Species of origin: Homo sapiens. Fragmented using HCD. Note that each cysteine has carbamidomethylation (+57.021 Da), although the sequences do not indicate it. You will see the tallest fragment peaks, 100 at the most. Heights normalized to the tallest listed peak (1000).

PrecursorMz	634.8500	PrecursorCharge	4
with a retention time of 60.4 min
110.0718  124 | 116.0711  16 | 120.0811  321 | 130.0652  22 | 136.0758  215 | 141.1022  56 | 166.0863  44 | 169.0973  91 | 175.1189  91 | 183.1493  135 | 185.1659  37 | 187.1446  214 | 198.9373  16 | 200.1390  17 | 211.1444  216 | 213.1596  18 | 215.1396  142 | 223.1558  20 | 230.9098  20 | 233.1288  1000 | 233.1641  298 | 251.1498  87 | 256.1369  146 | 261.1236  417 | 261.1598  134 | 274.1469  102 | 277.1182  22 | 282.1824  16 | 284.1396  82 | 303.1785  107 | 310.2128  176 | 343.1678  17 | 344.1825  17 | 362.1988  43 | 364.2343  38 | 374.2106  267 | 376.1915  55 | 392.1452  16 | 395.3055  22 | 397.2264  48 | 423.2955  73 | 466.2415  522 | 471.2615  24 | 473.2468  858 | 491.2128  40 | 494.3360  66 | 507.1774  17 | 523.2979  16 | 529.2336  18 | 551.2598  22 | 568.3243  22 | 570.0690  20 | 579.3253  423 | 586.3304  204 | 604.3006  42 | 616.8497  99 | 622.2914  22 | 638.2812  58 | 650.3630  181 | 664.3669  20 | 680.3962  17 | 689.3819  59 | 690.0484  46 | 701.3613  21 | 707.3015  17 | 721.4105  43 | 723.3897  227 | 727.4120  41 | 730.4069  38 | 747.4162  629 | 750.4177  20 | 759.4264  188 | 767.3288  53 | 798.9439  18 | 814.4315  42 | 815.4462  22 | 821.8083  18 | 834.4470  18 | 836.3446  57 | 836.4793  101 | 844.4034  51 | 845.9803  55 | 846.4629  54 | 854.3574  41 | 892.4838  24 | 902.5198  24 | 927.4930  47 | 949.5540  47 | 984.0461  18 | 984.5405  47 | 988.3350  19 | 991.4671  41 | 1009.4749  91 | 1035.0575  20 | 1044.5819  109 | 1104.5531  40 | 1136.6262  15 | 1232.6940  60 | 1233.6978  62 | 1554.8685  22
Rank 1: PYPLVIAGEHNIPWLLHLPGSGR
Confidence in the match: highly likely, 95%
Next best: -
Matched intensity: 46% | Bond coverage: 14 of 22 | From protein: Gamma-glutamylaminecyclotransferase (GGACT, Q9BVM4) | Residues: 39-61
Fragment annotation:
H immonium 110.0718
Y immonium 136.0758
y1 175.1189
a2 233.1288
b2 261.1236
internal PLV 310.2128
y7 2+ 362.1988
internal LLH 364.2343
internal YPL 374.2106
y4 376.1915
internal IPW 397.2264
internal PLVI 423.2955
b4 471.2615
y5 473.2468
internal PLVIA 494.3360
y10 2+ 568.3243
y6 586.3304
y11 2+ 616.8497
y19 3+ 689.3819
y13-H2O 2+ 721.4105
y7 723.3897
y13 2+ 730.4069
y21 3+ 759.4264
y14 2+ 798.9439
y8 836.4793
y17 2+ 927.4930
y9 949.5540
y11 1232.6940
y11 13C 1233.6978